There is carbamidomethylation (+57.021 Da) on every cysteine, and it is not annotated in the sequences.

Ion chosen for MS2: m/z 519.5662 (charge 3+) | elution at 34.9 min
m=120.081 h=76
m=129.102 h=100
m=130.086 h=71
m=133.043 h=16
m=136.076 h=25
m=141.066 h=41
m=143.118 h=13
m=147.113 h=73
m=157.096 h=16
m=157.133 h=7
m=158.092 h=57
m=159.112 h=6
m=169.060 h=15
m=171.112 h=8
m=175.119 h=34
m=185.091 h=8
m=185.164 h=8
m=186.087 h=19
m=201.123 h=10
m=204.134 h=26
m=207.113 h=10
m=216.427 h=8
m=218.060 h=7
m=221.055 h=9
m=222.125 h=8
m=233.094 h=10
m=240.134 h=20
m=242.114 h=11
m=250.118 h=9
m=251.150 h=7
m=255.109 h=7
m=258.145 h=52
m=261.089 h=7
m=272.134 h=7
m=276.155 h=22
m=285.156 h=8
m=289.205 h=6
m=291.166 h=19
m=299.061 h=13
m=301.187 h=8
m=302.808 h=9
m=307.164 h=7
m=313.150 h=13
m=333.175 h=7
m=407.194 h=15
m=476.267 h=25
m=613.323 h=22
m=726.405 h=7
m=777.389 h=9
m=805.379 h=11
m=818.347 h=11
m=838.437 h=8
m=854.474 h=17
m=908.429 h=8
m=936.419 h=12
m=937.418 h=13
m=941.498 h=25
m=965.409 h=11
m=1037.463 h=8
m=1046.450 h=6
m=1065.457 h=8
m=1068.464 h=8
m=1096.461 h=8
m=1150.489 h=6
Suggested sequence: NACGIDRDTFMEK
Confidence: 90%
Modified residues: only the fixed ones; Error: +0.6 ppm; Matched intensity: 46%; Cleavages seen: 4 of 12; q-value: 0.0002; Protein's organism: Proteus mirabilis; Precursor neutral mass: 1555.677 Da; Order not shown by the fragments: N1-A2, C3-F10
Peaks accounted for:
129.102: y1-H2O
120.081: imm(F)
147.113: y1
130.086: y1-NH3
158.092: a2
258.145: y2-H2O
276.155: y2
186.087: b2
133.043: imm(C(cam))
407.194: y3
169.060: b2-NH3
908.429: y7-H2O
1150.489: b10

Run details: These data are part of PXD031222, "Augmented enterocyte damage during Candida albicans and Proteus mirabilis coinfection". Species listed for the study: Candida albicans and Proteus mirabilis HI4320. Sample details: strain: HI4320; medium: KBM cell culture medium; treatment: none (unconditioned medium); time: 5 h. Protein cleavage by trypsin. The instrument used was Q Exactive HF.